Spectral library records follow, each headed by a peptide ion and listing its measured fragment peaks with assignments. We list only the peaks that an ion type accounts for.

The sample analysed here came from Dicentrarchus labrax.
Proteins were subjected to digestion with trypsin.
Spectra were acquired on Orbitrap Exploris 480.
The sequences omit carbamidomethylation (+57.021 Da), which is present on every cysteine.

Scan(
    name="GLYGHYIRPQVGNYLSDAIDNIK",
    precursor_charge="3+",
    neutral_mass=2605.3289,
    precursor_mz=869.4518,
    data={129.102: (0.39, "y1-H2O"), 130.086: (0.35, "y1-NH3"), 136.076: (1.00, "imm(Y)"), 143.118: (0.39, "a2"), 147.113: (0.75, "y1"), 171.113: (0.14, "b2"), 260.196: (0.18, "y2"), 374.238: (0.33, "y3"), 489.265: (0.25, "y4"), 500.262: (0.25, "a5"), 528.258: (0.27, "b5"), 673.395: (0.23, "y6"), 691.320: (0.24, "b6"), 728.377: (0.22, "b13²⁺"), 758.392: (0.17, "y20³⁺"), 809.908: (0.42, "b14²⁺"), 812.753: (0.28, "y21³⁺"), 863.778: (0.22, "parent-NH3³⁺"), 866.455: (0.23, "b15²⁺"), 875.446: (0.49, "y8"), 901.971: (0.14, "y16²⁺"), 958.511: (0.35, "y17²⁺"), 967.483: (0.42, "b17²⁺"), 988.531: (0.21, "y9"), 1003.004: (0.43, "b18²⁺"), 1040.052: (0.60, "y18²⁺"), 1108.578: (0.21, "y19²⁺"), 1117.064: (0.22, "b20²⁺"), 1137.093: (0.38, "y20²⁺"), 1174.075: (0.20, "b21²⁺"), 1174.578: (0.34, "b21²⁺ 13C"), 1218.616: (0.15, "y21²⁺")}
)
Match confidence: 99%